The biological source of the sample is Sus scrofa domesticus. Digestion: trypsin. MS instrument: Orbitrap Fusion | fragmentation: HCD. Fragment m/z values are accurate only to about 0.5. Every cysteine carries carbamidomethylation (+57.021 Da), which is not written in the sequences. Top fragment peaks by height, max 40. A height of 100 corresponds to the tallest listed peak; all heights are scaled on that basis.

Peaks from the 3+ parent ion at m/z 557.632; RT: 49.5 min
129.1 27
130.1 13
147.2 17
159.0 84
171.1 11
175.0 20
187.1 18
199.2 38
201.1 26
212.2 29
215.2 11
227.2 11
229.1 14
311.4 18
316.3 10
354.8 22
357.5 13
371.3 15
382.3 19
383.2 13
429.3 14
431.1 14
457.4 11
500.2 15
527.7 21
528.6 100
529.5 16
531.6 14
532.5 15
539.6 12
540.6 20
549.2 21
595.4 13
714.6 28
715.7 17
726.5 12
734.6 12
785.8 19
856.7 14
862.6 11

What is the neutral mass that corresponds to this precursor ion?
Mass (neutral) 1669.874 Da, computed as (m/z − 1.00728) × 3.

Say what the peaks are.
  147.2 y1
  199.2 a2
  528.6 y5
  529.5 y5+i
  714.6 y6
  726.5 b7-H2O
  785.8 y7
  856.7 y8

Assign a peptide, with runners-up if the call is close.
LIDAETTAAAWPNVAK
Match confidence: 99%

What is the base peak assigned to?
The m/z 528.6 peak is y5, meaning the last 5 residues (PNVAK), charge 1+.